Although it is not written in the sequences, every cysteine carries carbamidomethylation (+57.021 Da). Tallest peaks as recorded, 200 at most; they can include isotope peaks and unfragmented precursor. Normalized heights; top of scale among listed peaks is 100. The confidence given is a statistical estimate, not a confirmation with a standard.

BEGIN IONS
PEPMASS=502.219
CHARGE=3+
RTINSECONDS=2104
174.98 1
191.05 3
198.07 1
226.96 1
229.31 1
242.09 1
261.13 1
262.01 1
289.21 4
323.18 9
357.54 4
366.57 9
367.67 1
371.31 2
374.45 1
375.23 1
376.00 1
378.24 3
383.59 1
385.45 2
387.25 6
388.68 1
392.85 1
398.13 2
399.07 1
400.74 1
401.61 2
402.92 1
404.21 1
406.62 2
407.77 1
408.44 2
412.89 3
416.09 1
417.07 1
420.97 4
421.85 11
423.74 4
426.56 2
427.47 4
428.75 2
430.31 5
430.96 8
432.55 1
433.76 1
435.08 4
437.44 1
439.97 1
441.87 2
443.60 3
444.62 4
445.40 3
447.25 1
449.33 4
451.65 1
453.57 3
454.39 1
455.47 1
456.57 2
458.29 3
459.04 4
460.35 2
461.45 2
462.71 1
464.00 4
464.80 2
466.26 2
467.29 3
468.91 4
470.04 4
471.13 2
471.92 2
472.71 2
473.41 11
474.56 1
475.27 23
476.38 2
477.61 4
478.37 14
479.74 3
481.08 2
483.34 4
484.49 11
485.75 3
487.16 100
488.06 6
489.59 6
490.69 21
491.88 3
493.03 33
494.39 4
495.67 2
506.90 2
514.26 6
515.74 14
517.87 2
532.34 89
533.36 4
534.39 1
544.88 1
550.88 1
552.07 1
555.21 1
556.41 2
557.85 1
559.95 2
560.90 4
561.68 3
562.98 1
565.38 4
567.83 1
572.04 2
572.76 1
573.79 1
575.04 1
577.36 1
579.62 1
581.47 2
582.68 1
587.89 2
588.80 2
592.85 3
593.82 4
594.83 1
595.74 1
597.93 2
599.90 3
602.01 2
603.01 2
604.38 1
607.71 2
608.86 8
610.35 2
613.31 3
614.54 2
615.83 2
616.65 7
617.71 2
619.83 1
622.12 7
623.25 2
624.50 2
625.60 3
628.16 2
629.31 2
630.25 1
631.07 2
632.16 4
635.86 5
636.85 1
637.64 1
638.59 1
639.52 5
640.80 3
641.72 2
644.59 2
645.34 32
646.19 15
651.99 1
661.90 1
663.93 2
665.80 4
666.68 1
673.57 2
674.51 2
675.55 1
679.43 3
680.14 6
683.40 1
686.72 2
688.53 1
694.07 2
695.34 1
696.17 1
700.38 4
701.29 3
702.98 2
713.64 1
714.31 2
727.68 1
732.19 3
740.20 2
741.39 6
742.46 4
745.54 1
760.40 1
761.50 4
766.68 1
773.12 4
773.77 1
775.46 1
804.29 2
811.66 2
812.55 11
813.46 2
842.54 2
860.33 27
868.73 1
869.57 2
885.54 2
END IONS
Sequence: HESCMSQIGWNR, 99%
Theoretical neutral mass: 1503.6347 Da; Share of listed intensity explained: 43%; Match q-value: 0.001; Protein: Glucose-6-phosphate 1-dehydrogenase (G6PD, P11413); Position in protein: 155-166; Taxon: Homo sapiens; Peptide ends: one end was not made by the enzyme; Residues the ladder does not order: H1-S6, N11-R12
Peaks accounted for: y2 (289.21); y3 (475.27); y4 (532.34); y5 (645.34); b6 (732.19); b6^2+ (366.57); b7 (860.33); b8^2+ (487.16); b9^2+ (515.74); b10^2+ (608.86); b8-H2O^2+ (478.37); b5^2+ or y5^2+ (323.18); b7-H2O^2+ or y7-H2O^2+ (421.85); y7^2+ or b7^2+ (430.96); y3 iso1 (476.38); y4 iso1 (533.36); y5 iso1 (646.19)

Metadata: The sample was sourced from Homo sapiens. Sample details: genotype: G6PD site-specific acetyl-lysine K432; extract: in-gel trypsin digest of G6PD band. Digested with trypsin. Mass spectrometer LTQ Orbitrap, fragmentation CID. Fragments were measured at unit resolution, so match them within 0.5 m/z.